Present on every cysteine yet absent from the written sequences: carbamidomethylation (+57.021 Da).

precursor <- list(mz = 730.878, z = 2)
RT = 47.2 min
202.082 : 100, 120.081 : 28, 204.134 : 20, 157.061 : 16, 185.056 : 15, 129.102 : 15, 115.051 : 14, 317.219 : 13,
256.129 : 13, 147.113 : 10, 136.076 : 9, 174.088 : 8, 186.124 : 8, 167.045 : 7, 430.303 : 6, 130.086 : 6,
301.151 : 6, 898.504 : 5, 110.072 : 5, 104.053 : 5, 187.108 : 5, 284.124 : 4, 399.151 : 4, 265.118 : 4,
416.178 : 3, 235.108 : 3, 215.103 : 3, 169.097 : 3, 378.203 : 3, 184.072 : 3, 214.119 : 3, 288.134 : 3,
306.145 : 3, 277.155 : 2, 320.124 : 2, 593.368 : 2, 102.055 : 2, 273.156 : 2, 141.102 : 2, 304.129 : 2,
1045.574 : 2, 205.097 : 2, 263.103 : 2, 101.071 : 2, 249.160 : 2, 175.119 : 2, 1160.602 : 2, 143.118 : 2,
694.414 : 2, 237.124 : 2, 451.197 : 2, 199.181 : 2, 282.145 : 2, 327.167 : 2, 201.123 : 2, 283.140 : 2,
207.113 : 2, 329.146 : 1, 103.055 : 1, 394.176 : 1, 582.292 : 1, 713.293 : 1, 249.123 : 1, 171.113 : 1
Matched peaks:
- 147.113: y1
- 204.134: y2
- 317.219: y3
- 430.303: y4
- 593.368: y5
- 694.414: y6
- 898.504: y8
- 1045.574: y9
- 1160.602: y10
- 202.082: b2
- 301.151: b3
- 416.178: b4
- 129.102: y1-H2O
- 130.086: y1-NH3
- 186.124: y2-H2O
- 187.108: y2-NH3
- 184.072: b2-H2O
- 185.056: b2-NH3
- 283.140: b3-H2O
- 284.124: b3-NH3
- 399.151: b4-NH3
- 174.088: a2
- 273.156: a3
- 143.118: internal LG-CO
- 171.113: internal LG
- 205.097: internal FG
- 214.119: internal NV
- 215.103: internal VD
- 235.108: internal DF-CO
- 237.124: internal TY-CO
- 249.123: internal FT
- 249.160: internal YL-CO
- 263.103: internal DF
- 265.118: internal TY
- 277.155: internal YL
- 288.134: internal GFT-H2O
- 306.145: internal GFT
- 320.124: internal DFG
- 329.146: internal NVD
- 378.203: internal TYL
- 120.081: immonium F
- 136.076: immonium Y
Suggested sequence: SNVDFGFTYLLGK - 0.99
Calculated monoisotopic mass: 1459.7347 Da
Backbone bonds with an ion: 10 of 12
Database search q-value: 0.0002
Order taken from the database: S1-N2, G6-F7

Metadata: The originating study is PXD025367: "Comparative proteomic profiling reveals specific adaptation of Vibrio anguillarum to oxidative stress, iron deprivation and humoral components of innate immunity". Material from Vibrio anguillarum was analysed. Digestion was done with trypsin. Mass spectrometer: Q Exactive. Fragmentation method: HCD.